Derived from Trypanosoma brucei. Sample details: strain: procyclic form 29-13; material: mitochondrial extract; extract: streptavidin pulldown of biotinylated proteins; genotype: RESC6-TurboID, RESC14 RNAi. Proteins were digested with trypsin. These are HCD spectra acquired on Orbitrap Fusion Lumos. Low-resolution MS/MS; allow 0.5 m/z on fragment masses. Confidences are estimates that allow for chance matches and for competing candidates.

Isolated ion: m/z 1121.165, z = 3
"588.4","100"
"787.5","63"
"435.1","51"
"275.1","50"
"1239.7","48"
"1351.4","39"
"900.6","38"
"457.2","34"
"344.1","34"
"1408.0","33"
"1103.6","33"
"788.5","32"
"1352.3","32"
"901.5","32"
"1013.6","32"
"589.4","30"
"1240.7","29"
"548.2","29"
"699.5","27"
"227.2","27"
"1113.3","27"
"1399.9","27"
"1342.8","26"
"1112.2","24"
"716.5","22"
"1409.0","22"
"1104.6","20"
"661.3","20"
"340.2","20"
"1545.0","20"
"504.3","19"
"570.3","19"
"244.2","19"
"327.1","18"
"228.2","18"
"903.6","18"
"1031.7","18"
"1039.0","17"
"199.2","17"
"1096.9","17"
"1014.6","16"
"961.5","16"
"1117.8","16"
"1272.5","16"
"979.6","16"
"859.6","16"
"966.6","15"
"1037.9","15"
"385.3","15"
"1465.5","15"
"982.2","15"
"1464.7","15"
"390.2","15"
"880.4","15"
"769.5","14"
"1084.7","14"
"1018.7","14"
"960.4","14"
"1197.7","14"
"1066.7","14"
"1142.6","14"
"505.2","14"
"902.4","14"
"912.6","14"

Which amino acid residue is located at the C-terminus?
Lysine (K)

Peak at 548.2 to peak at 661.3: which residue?
The distance between the peaks is 113.1, which fits the residue mass of leucine or isoleucine (L/I), 113.1.

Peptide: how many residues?
Number of residues: 28.

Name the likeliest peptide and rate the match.
NC[Carbamidomethyl]C[Carbamidomethyl]LLC[Carbamidomethyl]FDSEHTYFDC[Carbamidomethyl]PELIAQPTTAAK (prob. 99%)

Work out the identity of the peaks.
y4 (390.2); y6 (588.4); y7 (716.5); y8 (787.5); y9 (900.6); y10 (1013.6); y11 (1142.6); y12 (1239.7); y13 (1399.9); y19(2+) (1096.9); y21(2+) (1197.7); y23(2+) (1351.4); y24(2+) (1408.0); y25(2+) (1464.7); b2 (275.1); b3 (435.1); b4 (548.2); b5 (661.3); b15(2+) (982.2); y6-18 (570.3); y7-17 (699.5); y8-18 or b12(2+) (769.5); y6 M+1 (589.4); y8 M+1 (788.5); y10 M+1 (1014.6); y12 M+1 (1240.7)

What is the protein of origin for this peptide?
Uncharacterized protein (Tb07.27E10.570, Q57ZG1), residues 1442 to 1469.